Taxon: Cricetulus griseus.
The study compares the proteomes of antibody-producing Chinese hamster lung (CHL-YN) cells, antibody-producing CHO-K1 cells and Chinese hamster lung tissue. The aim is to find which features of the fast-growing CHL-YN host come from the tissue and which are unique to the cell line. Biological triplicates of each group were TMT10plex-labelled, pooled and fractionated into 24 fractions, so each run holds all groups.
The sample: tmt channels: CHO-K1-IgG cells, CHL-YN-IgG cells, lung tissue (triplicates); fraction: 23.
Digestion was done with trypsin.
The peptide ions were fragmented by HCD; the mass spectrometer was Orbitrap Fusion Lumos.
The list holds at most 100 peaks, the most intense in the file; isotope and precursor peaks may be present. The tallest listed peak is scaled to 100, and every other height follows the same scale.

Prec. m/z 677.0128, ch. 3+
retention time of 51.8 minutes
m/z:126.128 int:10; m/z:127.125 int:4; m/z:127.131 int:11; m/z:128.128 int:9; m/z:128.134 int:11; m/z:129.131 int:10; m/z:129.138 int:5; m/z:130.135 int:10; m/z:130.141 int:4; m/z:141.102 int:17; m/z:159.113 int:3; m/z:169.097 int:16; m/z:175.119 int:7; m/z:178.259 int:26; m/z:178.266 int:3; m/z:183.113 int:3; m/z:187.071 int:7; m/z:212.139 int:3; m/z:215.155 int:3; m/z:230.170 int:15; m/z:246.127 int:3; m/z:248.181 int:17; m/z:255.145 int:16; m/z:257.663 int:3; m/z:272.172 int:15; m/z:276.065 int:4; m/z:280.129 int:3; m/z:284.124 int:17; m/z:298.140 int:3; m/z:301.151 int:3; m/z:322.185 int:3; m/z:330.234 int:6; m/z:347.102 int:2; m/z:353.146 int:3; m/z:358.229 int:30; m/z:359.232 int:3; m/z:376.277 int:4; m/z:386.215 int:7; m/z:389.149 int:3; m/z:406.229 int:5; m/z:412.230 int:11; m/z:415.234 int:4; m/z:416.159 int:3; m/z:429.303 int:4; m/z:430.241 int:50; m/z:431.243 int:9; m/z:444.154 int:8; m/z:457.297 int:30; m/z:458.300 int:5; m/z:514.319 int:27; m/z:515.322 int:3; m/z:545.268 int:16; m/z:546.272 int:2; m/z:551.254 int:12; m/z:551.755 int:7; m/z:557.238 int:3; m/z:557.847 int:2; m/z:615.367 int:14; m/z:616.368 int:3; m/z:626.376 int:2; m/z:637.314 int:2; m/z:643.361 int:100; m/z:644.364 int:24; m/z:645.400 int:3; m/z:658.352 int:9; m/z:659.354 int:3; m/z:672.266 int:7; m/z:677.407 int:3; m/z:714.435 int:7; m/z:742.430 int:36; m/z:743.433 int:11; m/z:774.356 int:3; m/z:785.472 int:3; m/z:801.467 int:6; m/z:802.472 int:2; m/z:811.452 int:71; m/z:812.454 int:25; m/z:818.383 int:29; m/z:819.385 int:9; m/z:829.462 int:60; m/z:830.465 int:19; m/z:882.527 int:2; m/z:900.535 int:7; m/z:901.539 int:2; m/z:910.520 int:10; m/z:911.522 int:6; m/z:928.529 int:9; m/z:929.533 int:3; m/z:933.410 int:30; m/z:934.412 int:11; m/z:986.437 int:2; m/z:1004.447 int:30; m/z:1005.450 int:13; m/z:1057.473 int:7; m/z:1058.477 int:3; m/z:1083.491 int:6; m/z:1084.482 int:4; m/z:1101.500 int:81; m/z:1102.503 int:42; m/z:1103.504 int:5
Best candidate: [+229.1629]-QVGEVSVPADC[+57.0215]LDGTPR
ID confidence: firm, 99%
Mods: a TMT 6/10/11-plex tag on the N-terminus and carbamidomethylation on C11
Precursor error: +0.8 ppm
Explained intensity: 89%
Observed mass: 2028.017 Da
Fragment assignments:
126.128  reporter ion
127.125  reporter ion
127.131  reporter ion
128.128  reporter ion
128.134  reporter ion
129.131  reporter ion
129.138  reporter ion
130.135  reporter ion
130.141  reporter ion
141.102  internal PA-CO
169.097  internal PA
175.119  y1
187.071  internal GE
230.170  whole tag
255.145  y2-NH3
272.172  y2
276.065  internal DC[+57.0215]
284.124  internal PAD
330.234  a1
347.102  internal ADC[+57.0215]
358.229  b1
359.232  b1 13C
389.149  internal DC[+57.0215]L
412.230  y4-H2O
429.303  a2
430.241  y4
431.243  y4 13C
444.154  internal PADC[+57.0215]
457.297  b2
458.300  b2 13C
514.319  b3
515.322  b3 13C
545.268  y5
546.272  y5 13C
551.254  y10^2
551.755  y10^2 13C
557.238  internal PADC[+57.0215]L
615.367  a4
616.368  a4 13C
643.361  b4
644.364  b4 13C
658.352  y6
659.354  y6 13C
672.266  internal PADC[+57.0215]LD
714.435  a5
742.430  b5
743.433  b5 13C
801.467  a6
802.472  a6 13C
811.452  b6-H2O
812.454  b6-H2O 13C
818.383  y7
819.385  y7 13C
829.462  b6
830.465  b6 13C
900.535  a7
901.539  a7 13C
910.520  b7-H2O
911.522  b7-H2O 13C
928.529  b7
929.533  b7 13C
933.410  y8
934.412  y8 13C
986.437  y9-H2O
1004.447  y9
1005.450  y9 13C
1083.491  y10-H2O
1101.500  y10
1102.503  y10 13C
1103.504  y10 13C2